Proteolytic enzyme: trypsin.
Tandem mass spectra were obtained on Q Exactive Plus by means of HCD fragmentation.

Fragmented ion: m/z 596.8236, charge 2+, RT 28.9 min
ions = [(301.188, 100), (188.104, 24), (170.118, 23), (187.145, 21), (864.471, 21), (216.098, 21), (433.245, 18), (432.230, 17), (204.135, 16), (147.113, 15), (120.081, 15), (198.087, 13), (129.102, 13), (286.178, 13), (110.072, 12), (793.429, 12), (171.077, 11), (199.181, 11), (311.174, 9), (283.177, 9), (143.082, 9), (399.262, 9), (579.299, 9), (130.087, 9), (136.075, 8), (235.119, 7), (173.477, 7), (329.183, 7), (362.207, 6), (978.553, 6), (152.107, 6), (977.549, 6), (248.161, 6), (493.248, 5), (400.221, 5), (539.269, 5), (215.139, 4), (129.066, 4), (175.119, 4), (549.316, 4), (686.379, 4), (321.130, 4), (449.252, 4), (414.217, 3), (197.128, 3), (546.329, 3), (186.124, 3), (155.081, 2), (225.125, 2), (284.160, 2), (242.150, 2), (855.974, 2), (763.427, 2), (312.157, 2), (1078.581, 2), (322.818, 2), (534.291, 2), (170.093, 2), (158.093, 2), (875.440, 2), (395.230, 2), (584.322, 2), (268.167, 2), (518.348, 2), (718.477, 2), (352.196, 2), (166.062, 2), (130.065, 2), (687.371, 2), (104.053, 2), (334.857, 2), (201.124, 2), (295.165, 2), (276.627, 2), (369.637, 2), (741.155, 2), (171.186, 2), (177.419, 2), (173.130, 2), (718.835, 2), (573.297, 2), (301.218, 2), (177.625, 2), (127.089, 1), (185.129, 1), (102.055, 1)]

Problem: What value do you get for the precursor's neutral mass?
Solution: 1191.633 Da = 2 × (m/z − 1.00728).

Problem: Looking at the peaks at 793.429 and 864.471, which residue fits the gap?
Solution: Measured gap 71.042 versus residue mass 71.037: a match to alanine (A).

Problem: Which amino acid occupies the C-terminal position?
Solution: Lysine, written K.

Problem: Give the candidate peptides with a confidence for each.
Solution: NTLAK(hib)FMPGK [probable, 90%]

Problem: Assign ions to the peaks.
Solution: 301.188 y(3) | 188.104 a(2) | 187.145 int(TL-CO) | 864.471 y(7) | 216.098 b(2) | 433.245 int(AK(hib)F) | 432.230 y(4) | 204.135 y(2) | 147.113 y(1) | 120.081 imm. F | 198.087 b(2)-H2O | 129.102 y(1)-H2O | 286.178 int(AK(hib)) | 793.429 y(6) | 311.174 b(3)-H2O | 283.177 y(3)-H2O | 399.262 int(LAK(hib)) | 579.299 y(5) | 130.087 y(1)-NH3 | 329.183 b(3) | 362.207 int(K(hib)F) | 978.553 y(8) iso1 | 977.549 y(8) | 493.248 int(K(hib)FM) | 400.221 b(4) | 215.139 int(TL) | 414.217 y(4)-H2O | 197.128 int(TL-H2O) | 546.329 int(LAK(hib)F) | 186.124 y(2)-H2O | 155.081 int(PG) | 284.160 y(3)-NH3 | 312.157 b(3)-NH3 | 875.440 b(7)-NH3 | 104.053 imm. M | 185.129 int(LA)

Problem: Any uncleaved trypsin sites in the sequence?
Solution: Count: 0.

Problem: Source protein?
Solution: Cholesterol 24-hydroxylase (Cyp46a1, Q9WVK8), residues 227 to 236.

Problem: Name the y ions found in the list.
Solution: y1, y2, y3, y4, y5, y6, y7 and y8.